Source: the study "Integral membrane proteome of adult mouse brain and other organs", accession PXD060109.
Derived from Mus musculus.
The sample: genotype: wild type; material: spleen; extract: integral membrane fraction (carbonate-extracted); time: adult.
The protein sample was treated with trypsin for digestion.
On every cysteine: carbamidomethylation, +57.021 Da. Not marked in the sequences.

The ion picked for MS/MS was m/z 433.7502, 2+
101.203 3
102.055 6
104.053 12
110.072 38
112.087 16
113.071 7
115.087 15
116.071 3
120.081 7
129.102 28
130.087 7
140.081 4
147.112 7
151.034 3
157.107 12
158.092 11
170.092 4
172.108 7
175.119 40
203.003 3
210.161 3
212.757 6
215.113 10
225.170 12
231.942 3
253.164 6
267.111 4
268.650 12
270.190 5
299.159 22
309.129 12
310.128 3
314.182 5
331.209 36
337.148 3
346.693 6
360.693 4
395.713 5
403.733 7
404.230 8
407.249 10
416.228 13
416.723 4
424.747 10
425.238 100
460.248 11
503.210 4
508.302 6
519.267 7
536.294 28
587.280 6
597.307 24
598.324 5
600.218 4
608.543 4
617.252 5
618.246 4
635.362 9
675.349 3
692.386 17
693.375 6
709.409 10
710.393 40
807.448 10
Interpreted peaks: y1 175.12, y3 331.21, y4 460.25, y5 597.31, y5++ 299.16, y6 710.39, b2 270.19, b3 407.25, b4 536.29, b4++ 268.65, b5 635.36, b6 692.39, b6++ 346.69, y1-H2O 157.11, y1-NH3 158.09, y2-NH3 215.11, y3-NH3 314.18, y6-NH3 693.38, b2-NH3 253.16, b4-NH3 519.27, b6-NH3 675.35, a4 508.30, precursor-H2O++ 424.75, precursor-NH3++ 425.24, int HE 267.11, imm(E) 102.06, imm(H) 110.07, imm(R-NH3) 112.09
Candidate: RLHEVGR (confidence 99%)
PTMs: none | Monoisotopic mass: 865.4882 Da | Bond coverage: 6 of 6 | From protein: Heme oxygenase 1 (Hmox1, P14901) | Stretches of unproven order: none